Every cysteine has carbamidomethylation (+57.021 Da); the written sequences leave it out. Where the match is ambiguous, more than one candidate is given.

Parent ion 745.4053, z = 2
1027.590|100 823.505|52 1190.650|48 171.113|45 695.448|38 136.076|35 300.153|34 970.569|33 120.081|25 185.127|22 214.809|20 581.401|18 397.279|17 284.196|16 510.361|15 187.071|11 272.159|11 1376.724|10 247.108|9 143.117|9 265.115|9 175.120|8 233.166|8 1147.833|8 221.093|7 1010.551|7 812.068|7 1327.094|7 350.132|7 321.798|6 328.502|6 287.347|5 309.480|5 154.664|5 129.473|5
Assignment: LGEYGFQNALIVR(+10.01), 0.50 or LGEYGFQNAILVR(+10.01), 0.50
The sequence fits with Ile and with Leu.
Precursor neutral mass: 1488.796 Da
Peak identities under the best match: 185.127 [y1 +R(+10.01)]; 284.196 [y2 +V]; 397.279 [y3 +I]; 510.361 [y4 +L]; 581.401 [y5 +A]; 695.448 [y6 +N]; 823.505 [y7 +Q]; 970.569 [y8 +F]; 1027.590 [y9 +G]; 1190.650 [y10 +Y]; 1376.724 [y12 +GE]; 171.113 [b2 +LG]; 300.153 [b3 +E]; 1010.551 [y9-NH3]; 143.117 [a2]; 272.159 [a3]; 187.071 [GE internal]; 221.093 [YG internal]; 350.132 [GEY internal]; 120.081 [imm(F)]; 136.076 [imm(Y)]

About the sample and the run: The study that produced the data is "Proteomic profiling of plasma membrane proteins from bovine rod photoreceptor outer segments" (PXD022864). The study's record names Bos taurus and Mus musculus. Sample details: material: retina serial section; section number: 1. The digest was prepared with trypsin. Fragmentation by HCD; spectra measured on Q Exactive HF.